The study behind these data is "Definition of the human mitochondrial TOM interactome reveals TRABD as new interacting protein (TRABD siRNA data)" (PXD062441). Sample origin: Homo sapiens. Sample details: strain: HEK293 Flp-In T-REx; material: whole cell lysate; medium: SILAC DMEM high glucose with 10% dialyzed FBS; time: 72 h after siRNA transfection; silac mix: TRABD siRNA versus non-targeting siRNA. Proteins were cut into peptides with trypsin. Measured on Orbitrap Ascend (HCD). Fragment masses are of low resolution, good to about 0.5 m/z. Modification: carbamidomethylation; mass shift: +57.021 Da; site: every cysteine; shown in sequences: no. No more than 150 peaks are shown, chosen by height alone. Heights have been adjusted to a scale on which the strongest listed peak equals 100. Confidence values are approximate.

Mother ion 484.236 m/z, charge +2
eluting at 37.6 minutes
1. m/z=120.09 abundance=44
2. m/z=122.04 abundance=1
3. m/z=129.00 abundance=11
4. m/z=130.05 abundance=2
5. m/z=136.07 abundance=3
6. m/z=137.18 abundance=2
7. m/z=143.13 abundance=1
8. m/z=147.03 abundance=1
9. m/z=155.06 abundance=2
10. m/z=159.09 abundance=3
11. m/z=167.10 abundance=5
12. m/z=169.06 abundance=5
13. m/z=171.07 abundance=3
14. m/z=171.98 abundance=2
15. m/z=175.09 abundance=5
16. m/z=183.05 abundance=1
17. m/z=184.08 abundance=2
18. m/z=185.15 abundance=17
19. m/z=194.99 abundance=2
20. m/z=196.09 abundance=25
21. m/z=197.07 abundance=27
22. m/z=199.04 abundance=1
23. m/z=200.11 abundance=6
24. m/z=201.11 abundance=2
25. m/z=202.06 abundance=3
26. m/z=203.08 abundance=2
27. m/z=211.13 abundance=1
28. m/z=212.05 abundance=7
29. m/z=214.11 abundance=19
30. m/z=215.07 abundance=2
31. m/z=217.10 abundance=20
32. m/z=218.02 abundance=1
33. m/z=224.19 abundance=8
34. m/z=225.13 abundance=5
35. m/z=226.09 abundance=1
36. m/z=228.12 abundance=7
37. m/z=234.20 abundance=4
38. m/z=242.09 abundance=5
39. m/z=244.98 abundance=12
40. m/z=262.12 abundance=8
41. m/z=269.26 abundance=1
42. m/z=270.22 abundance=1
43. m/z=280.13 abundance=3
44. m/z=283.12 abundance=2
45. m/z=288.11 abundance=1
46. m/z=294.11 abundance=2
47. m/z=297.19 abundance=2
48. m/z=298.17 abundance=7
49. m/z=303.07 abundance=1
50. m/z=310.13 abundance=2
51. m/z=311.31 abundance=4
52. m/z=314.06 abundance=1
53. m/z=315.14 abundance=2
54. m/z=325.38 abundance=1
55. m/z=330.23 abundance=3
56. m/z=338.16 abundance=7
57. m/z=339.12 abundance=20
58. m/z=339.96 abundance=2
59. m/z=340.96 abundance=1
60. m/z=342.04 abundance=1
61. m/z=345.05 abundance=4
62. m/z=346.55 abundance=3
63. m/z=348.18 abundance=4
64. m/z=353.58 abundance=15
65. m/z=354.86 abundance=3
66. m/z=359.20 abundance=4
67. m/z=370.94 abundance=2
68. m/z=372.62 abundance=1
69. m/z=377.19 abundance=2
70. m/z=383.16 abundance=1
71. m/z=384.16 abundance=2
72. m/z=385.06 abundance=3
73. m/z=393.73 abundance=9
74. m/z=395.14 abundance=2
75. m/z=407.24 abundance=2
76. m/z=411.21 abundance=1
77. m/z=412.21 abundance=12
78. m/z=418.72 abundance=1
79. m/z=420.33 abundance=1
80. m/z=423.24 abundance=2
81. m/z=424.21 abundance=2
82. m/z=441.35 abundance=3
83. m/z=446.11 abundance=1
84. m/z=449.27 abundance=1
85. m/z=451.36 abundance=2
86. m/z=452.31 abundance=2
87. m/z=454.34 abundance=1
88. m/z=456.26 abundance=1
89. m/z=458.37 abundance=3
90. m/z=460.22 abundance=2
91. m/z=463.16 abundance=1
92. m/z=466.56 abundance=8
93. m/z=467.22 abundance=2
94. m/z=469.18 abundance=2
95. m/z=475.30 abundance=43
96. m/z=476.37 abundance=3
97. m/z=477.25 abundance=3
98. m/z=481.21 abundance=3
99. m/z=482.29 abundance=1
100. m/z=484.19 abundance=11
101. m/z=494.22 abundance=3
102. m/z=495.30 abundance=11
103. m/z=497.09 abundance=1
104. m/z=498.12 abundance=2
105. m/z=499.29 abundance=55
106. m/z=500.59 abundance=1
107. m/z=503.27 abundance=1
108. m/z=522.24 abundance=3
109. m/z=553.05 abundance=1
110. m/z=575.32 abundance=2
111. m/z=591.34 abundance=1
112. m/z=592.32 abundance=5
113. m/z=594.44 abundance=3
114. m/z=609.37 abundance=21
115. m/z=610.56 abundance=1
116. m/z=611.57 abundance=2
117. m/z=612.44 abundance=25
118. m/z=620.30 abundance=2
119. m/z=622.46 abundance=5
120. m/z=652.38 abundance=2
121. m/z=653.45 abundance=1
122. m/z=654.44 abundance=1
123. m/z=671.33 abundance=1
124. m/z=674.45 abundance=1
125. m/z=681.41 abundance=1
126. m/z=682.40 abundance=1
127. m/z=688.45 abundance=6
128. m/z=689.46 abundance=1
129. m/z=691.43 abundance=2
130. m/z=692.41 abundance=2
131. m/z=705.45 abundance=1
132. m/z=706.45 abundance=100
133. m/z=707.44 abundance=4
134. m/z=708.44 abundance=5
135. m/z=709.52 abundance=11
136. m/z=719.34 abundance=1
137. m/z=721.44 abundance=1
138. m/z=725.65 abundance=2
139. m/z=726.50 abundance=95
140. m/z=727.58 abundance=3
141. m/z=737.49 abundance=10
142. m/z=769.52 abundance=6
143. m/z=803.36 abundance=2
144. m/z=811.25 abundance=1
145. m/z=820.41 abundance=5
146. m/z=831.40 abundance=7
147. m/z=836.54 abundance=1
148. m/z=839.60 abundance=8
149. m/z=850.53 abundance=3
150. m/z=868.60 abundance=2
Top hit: FNPNFYR(+10.01)
Posterior probability: 99%
Share of listed intensity explained: 25%; Bonds covered: 6 of 6; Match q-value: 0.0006; Source protein: Ubiquitin-conjugating enzyme E2 Z (UBE2Z, Q9H832); Protein positions: 177-183; Species: Homo sapiens
Assigned peaks: y1 = 185.15, y2 = 348.18, y3 = 495.30, y4 = 609.37, y5 = 706.45, y6 = 820.41, b2 = 262.12, b3 = 359.20, y2-18 = 330.23, b2-17 = 244.98, a2 = 234.20, p-18^2+ = 475.30, imm Y = 136.07, y4 iso1 = 610.56, y5 iso1 = 707.44